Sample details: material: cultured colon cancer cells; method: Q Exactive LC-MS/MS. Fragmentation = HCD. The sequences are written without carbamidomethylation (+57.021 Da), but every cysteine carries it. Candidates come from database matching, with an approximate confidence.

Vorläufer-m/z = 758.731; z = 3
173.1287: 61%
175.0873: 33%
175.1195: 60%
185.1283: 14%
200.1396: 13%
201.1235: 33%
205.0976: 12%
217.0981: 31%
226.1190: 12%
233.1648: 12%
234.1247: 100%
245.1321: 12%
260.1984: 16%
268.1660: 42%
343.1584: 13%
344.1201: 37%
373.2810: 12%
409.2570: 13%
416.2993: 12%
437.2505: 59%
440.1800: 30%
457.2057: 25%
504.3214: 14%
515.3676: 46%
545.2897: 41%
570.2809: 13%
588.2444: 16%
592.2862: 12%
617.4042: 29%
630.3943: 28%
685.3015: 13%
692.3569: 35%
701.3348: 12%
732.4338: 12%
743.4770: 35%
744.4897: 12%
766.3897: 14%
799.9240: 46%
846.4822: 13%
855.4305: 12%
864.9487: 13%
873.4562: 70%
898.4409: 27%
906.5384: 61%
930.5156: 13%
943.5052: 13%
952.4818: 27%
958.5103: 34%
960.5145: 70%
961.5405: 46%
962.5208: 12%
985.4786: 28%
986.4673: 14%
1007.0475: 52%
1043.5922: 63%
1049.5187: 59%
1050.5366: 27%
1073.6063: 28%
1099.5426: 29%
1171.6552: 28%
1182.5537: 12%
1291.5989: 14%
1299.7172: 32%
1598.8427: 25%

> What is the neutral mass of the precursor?
2273.171 Da, where the mass equals 3 times (m/z − 1.00728).

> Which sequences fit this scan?
NFPGIFGNQQQHYLDVIKR - 0.99

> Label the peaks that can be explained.
a2 = 234.1247, y14^2 = 873.4562, y8 = 1043.5922, y7 = 906.5384, y1 = 175.1195, y17^2 = 1007.0475, y13^2 = 799.9240, y4 = 515.3676, internal PGI = 268.1660, y6 = 743.4770, y16^2 = 958.5103, y10 = 1299.7172, y9 = 1171.6552, y5 = 630.3943, b18^2 = 1050.5366, y13 = 1598.8427, y14-NH3^2 = 864.9487, y3-NH3^2 = 200.1396, internal FG = 205.0976, y3 = 416.2993

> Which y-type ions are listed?
y1, y3, y4, y5, y6, y7, y8, y9, y10, y13, y14, y16 and y17.

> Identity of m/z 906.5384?
That peak, m/z 906.5384, is y7: the last 7 residues (YLDVIKR), charge 1+.